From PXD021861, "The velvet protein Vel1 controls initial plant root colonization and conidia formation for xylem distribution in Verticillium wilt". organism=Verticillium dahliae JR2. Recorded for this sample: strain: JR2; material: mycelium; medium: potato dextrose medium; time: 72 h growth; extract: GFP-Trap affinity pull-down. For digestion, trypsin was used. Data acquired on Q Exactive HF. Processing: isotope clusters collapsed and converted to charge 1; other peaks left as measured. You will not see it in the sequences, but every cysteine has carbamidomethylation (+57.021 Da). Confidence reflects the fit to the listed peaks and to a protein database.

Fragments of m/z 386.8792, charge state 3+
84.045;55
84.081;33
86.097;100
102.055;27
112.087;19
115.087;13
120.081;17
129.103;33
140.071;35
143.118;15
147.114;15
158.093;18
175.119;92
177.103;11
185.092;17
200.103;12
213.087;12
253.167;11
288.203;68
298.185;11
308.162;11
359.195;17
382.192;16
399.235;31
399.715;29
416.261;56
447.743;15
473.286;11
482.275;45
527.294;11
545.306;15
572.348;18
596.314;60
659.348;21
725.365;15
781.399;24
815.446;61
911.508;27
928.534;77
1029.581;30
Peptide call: ETLRNEQIR
Chance of being right: 99%
Mods: none; Theoretical neutral mass: 1157.6153 Da; Precursor error: +0.4 ppm; Explained intensity: 72%; Bonds covered: 8 of 8; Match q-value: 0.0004; Protein match: Phosphoketolase (BJF96_g5862, A0A2J8DGH6); Protein positions: 782-790; Species: Verticillium dahliae
Peak labels:
84.045: immonium E-H2O
86.097: immonium L/I
102.055: a1
112.087: immonium R-NH3
158.093: y1-NH3
175.119: y1
213.087: b2-H2O
288.203: y2
399.235: y3-NH3
399.715: y6-NH3++
416.261: y3
482.275: b4-H2O
527.294: y4-H2O
545.306: y4
596.314: b5-H2O
659.348: y5
725.365: b6-H2O
815.446: y6
911.508: y7-NH3
928.534: y7
1029.581: y8